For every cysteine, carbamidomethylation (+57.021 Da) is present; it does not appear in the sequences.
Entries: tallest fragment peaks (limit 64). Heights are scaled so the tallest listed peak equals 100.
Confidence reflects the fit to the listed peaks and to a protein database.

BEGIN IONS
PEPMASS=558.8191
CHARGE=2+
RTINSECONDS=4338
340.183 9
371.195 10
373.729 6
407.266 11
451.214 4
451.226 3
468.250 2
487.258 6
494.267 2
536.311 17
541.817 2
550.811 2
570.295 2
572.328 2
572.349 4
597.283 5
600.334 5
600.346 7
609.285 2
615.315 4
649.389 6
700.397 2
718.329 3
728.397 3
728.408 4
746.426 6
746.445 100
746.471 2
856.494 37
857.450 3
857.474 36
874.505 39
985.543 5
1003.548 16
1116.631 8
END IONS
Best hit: IEQPLEFLK
Reliability: 99%
Mods: none | Calculated monoisotopic mass: 1115.6227 Da | Error: +0.9 ppm | Bonds covered: 7 of 8 | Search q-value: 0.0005
Marked peaks: {"y3": 407.27, "y4": 536.31, "y5": 649.39, "y6": 746.45, "y6^2": 373.73, "y7": 874.51, "y8": 1003.55, "b3": 371.20, "b4": 468.25, "b7": 857.45, "y7-H2O": 856.49, "y7-NH3": 857.47, "y8-H2O": 985.54, "b4-NH3": 451.21, "parent": 1116.63, "internal PLEF": 487.26}

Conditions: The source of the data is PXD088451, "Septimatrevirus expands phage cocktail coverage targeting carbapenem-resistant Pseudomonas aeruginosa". Protease: trypsin. Analysis was carried out on timsTOF HT.